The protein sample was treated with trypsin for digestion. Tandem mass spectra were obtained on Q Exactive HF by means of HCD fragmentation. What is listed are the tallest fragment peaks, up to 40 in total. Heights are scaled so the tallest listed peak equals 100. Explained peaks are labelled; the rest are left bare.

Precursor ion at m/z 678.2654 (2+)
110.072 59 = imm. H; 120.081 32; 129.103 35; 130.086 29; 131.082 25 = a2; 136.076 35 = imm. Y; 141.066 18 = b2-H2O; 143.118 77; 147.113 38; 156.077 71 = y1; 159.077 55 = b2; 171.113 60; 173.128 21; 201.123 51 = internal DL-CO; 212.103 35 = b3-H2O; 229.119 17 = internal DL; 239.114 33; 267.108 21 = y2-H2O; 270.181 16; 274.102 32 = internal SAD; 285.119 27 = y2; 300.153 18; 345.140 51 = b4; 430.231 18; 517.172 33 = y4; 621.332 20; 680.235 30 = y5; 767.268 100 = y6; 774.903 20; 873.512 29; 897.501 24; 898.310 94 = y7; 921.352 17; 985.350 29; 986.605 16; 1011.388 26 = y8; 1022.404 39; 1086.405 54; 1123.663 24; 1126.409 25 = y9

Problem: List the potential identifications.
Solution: ASADLMSYCEEH (confidence 0.99)

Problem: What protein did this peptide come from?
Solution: Guanine nucleotide-binding protein G(I)/G(S)/G(O) subunit gamma-12 (Gng12, Q9DAS9), residues 35 to 46.

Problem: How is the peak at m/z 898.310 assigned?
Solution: m/z 898.310 is due to y7, that is, the last 7 residues (MSYCEEH), charge 1+.

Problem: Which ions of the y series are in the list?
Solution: y1, y2, y4, y5, y6, y7, y8 and y9.